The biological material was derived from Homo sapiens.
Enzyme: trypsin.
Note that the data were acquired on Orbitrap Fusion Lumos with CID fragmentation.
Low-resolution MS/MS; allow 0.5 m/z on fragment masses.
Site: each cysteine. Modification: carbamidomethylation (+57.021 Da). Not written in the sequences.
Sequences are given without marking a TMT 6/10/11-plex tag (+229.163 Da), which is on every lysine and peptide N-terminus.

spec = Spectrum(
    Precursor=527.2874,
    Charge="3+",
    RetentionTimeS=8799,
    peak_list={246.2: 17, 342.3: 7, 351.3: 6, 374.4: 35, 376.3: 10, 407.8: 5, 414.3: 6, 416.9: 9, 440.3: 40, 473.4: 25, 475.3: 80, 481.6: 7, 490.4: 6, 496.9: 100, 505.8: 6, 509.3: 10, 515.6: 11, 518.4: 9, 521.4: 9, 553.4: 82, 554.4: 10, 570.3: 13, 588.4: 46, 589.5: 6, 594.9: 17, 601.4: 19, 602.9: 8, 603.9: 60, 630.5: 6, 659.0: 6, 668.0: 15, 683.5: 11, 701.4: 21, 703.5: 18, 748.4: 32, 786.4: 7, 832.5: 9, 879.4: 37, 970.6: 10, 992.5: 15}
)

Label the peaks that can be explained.
246.2,y2 +AR
374.4,y3 +Q
475.3,y4 +T
588.4,y5 +L
701.4,y6 +L
351.3,y6++
832.5,y7 +M
416.9,y7++
490.4,y8++ +F
601.4,b4
748.4,b5 +F
879.4,b6 +M
440.3,b6++
992.5,b7 +L
496.9,b7++
553.4,b8++ +L
603.9,b9++ +T
668.0,b10++ +Q
703.5,b11++ +A
570.3,y5-H2O
683.5,y6-H2O
342.3,y6-H2O++
407.8,y7-H2O++
594.9,b9-H2O++
659.0,b10-H2O++
521.4,precursor-H2O+++
589.5,y5 iso1

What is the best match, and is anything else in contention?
{"ADNAFMLLTQAR": "99%"}